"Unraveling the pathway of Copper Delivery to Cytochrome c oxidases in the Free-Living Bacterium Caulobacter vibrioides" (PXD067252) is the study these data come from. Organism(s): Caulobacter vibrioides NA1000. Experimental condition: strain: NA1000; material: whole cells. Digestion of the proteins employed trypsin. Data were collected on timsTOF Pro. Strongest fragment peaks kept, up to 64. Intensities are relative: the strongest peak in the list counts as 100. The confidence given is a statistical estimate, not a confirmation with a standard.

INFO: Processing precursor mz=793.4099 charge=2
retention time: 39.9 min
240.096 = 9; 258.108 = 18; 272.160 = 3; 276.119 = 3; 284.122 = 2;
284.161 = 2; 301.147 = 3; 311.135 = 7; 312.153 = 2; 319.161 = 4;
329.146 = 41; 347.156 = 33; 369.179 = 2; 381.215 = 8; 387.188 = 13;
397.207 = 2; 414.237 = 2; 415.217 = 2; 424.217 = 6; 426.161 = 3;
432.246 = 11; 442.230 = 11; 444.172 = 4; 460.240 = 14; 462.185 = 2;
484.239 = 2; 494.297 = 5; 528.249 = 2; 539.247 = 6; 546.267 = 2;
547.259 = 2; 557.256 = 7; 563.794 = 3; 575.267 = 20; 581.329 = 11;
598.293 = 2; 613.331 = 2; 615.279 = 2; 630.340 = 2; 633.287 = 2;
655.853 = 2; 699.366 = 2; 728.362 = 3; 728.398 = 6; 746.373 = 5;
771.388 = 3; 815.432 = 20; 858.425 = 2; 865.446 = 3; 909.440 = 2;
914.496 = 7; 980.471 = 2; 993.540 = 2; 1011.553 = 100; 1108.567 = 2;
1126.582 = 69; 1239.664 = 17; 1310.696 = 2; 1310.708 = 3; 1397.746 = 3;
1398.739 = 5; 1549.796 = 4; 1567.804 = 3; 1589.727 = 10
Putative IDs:
  STSAIDPVSFSLYAK (0.99)
Modifications: none; Chemical formula: C72H112N16O24; Mass error: +1.1 ppm; Species: Caulobacter vibrioides
Matched peaks: 1011.55 = y9, 1126.58 = y10, 329.15 = b4-18, 347.16 = b4, 815.43 = y7, 575.27 = b6, 258.11 = b3-18, 1239.66 = y11, 460.24 = b5, 387.19 = int(SAID), 581.33 = y5, 432.25 = a5, 442.23 = b5-18, 381.22 = y3, 914.50 = y8, 557.26 = b6-18, 728.40 = y6, 494.30 = y4, 319.16 = a4, 563.79 = y10^2, 276.12 = b3, 272.16 = int(SAI), 771.39 = b8, 699.37 = y13^2, 1108.57 = y10-18, 1310.70 = y12, 284.16 = int(PVS), 397.21 = int(AIDP), 858.43 = b9, 993.54 = y9-18, 655.85 = y12^2, 312.15 = int(DPV)